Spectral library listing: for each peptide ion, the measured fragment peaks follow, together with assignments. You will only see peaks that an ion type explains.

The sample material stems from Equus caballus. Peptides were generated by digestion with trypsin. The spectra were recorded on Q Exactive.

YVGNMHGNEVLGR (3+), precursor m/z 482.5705
136.076 (100) = Y immonium
158.092 (3) = y1-NH3
167.093 (1) = internal HG-CO
172.072 (10) = internal GN
175.119 (10) = y1
195.088 (4) = internal HG
215.114 (3) = y2-NH3
232.141 (7) = y2
235.144 (37) = a2
241.112 (2) = internal MH-CO
263.139 (3) = b2
269.107 (3) = internal MH
271.140 (4) = internal VGN
301.113 (2) = internal GNE
328.198 (2) = y3-NH3
345.225 (7) = y3
400.184 (1) = internal GNEV
440.171 (2) = internal GNMH
441.234 (3) = y8++
444.293 (6) = y4
573.337 (3) = y5
687.379 (6) = y6
727.374 (1) = y7-NH3
744.400 (34) = y7
881.460 (13) = y8
1012.498 (2) = y9
1183.564 (2) = y11
Confidence: confident